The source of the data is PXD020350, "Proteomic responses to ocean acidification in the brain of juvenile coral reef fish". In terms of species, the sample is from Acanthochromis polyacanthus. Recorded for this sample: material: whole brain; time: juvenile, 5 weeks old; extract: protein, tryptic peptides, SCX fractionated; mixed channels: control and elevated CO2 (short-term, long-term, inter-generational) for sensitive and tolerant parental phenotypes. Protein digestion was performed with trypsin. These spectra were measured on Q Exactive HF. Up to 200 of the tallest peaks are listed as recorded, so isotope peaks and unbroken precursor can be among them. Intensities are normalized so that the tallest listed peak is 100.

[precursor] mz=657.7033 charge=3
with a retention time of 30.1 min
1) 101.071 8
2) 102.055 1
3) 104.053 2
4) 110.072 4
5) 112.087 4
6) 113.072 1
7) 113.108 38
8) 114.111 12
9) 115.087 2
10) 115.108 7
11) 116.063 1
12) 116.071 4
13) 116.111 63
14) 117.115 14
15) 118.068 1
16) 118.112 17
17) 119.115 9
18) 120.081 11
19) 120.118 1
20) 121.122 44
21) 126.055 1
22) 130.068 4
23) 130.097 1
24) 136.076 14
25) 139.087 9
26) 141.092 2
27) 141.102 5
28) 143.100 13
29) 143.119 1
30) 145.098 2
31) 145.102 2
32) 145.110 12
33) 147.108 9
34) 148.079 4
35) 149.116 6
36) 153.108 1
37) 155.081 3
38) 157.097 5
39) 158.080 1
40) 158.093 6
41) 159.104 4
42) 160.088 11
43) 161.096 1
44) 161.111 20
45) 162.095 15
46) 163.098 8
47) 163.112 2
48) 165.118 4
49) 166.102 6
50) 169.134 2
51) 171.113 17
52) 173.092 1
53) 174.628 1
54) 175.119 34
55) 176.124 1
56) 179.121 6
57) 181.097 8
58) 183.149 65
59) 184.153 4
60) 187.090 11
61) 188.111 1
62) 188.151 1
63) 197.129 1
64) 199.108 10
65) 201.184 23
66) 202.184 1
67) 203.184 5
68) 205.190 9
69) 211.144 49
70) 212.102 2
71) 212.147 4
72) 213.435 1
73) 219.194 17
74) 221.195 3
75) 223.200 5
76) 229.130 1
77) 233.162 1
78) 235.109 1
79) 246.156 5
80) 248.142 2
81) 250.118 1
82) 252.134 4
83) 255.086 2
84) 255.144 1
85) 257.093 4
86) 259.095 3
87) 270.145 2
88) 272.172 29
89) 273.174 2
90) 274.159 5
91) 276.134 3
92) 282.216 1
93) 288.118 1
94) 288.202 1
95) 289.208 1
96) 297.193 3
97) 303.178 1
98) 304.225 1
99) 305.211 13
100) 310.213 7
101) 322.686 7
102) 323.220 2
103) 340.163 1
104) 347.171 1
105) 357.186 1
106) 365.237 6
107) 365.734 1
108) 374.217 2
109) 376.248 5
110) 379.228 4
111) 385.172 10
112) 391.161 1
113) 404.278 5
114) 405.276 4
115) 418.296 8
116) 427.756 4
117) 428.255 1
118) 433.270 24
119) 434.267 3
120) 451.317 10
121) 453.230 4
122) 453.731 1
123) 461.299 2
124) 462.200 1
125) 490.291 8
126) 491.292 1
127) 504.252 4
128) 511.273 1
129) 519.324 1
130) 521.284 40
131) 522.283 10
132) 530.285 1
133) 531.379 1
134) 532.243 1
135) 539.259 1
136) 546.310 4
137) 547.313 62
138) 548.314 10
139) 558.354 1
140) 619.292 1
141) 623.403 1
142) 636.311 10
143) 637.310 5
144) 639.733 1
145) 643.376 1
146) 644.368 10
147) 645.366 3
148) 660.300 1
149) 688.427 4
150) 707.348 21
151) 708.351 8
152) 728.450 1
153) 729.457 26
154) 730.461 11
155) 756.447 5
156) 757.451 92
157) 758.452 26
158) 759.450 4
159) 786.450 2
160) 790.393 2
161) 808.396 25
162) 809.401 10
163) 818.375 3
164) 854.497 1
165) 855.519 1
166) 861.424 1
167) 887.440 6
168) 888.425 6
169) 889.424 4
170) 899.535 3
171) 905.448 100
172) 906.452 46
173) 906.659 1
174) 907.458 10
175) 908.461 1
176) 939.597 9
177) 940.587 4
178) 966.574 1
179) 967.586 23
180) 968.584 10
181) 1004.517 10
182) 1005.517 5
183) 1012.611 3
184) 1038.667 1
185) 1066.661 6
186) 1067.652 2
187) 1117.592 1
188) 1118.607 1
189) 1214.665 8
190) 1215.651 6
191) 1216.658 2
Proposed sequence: [iTRAQ8plex]-QGGPIPIVPTADFQAR
Probability: 99%
Other possibilities: none
Modifications: an iTRAQ 8-plex tag on the N-terminus
Bond coverage: 15 of 15
Observed mass: 1970.088 Da
Stretches of unproven order: none
Annotated peaks: {"175.119": "y(1)", "246.156": "y(2)", "374.217": "y(3)", "521.284": "y(4)", "636.311": "y(5)", "707.348": "y(6)", "808.396": "y(7)", "905.448": "y(8)", "453.230": "y(8) 2+", "1004.517": "y(9)", "1117.592": "y(10)", "1214.665": "y(11)", "433.270": "b(1)", "490.291": "b(2)", "547.313": "b(3)", "644.368": "b(4)", "757.451": "b(5)", "854.497": "b(6)", "967.586": "b(7)", "1066.661": "b(8)", "158.093": "y(1)-NH3", "229.130": "y(2)-NH3", "357.186": "y(3)-NH3", "504.252": "y(4)-NH3", "619.292": "y(5)-NH3", "790.393": "y(7)-H2O", "887.440": "y(8)-H2O", "888.425": "y(8)-NH3", "530.285": "b(3)-NH3", "405.276": "a(1)", "519.324": "a(3)", "729.457": "a(5)", "939.597": "a(7)", "1038.667": "a(8)", "145.098": "internal TA-CO", "155.081": "internal GP", "169.134": "internal VP-CO", "171.113": "internal PT-CO", "173.092": "internal TA", "181.097": "internal PT-H2O", "183.149": "internal PI-CO", "197.129": "internal VP", "199.108": "internal PT", "211.144": "internal PI", "212.102": "internal GGP", "252.134": "internal PTA-H2O", "270.145": "internal PTA", "276.134": "internal FQ", "288.118": "internal TAD", "310.213": "internal PIV", "347.171": "internal FQA", "385.172": "internal PTAD", "391.161": "internal DFQ", "462.200": "internal ADFQ", "532.243": "internal PTADF", "660.300": "internal PTADFQ", "101.071": "immonium Q", "112.087": "immonium R-NH3", "305.211": "intact tag", "113.108": "tag reporter", "114.111": "tag reporter", "115.108": "tag reporter", "116.111": "tag reporter", "117.115": "tag reporter", "118.112": "tag reporter", "119.115": "tag reporter", "120.118": "tag reporter", "121.122": "tag reporter", "176.124": "y(1) 13C", "184.153": "internal PI-CO 13C", "212.147": "internal PI 13C", "453.731": "y(8) 2+ 13C", "491.292": "b(2) 13C", "522.283": "y(4) 13C", "548.314": "b(3) 13C", "637.310": "y(5) 13C", "645.366": "b(4) 13C", "708.351": "y(6) 13C", "730.461": "a(5) 13C", "758.452": "b(5) 13C", "759.450": "b(5) 13C2", "809.401": "y(7) 13C", "889.424": "y(8)-NH3 13C", "906.452": "y(8) 13C", "907.458": "y(8) 13C2", "908.461": "y(8) 13C3", "968.584": "b(7) 13C", "1005.517": "y(9) 13C"}